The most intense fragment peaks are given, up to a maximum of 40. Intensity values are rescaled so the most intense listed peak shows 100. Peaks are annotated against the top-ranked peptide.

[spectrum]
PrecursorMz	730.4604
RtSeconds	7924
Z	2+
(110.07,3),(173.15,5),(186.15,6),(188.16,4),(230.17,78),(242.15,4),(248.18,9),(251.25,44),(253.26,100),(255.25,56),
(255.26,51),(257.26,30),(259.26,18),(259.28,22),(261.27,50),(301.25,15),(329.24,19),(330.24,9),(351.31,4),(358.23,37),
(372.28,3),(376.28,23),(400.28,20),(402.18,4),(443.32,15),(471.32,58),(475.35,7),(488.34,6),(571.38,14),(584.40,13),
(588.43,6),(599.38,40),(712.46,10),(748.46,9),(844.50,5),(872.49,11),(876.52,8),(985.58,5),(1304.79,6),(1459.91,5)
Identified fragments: 230.17 tag ion; 471.32 b3; 376.28 y1; 400.28 b2; 329.24 b1; 301.25 a1; 443.32 a3; 584.40 b4; 872.49 b6; 712.46 b5; 748.46 y4; 876.52 y5; 475.35 y2; 588.43 y3; 985.58 b7; 1459.91 precursor; 844.50 a6; 402.18 int(LQC(+57.02)); 372.28 a2
Best match: (+229.16)-VAALQC(+57.02)LVK(+229.16)
Posterior probability: 99%
Modified residues: a TMT 6/10/11-plex tag on the N-terminus, carbamidomethylation on C6 and a TMT 6/10/11-plex tag on K9
Elemental formula: C60[13C]8H120N14[15N]2O16S
Calculated monoisotopic mass: 1458.8998 Da
Mass error: +4.4 ppm
Cleavages seen: 8 of 8
Source protein: Importin N-terminal domain-containing protein (MGAL_10B008018, A0A8B6EVV6)
Residues: 238-246
Protein's organism: Mytilus galloprovincialis
Measured neutral mass: 1458.906 Da
Order not shown by the fragments: none

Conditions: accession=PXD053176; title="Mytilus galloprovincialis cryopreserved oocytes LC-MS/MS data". Taxonomy: Mytilus galloprovincialis. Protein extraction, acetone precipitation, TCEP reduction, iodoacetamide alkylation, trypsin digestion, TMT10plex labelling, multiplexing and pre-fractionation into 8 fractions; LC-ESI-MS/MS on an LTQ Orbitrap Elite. Sample details: material: oocytes; multiplexed conditions: seawater control, DMSO 1.5 M, ethylene glycol 1.5 M, each cryoprotectant with flash freezing or monitored slow freezing; fraction: 8. Proteolysis: trypsin. Mass spectrometer: LTQ Orbitrap Elite.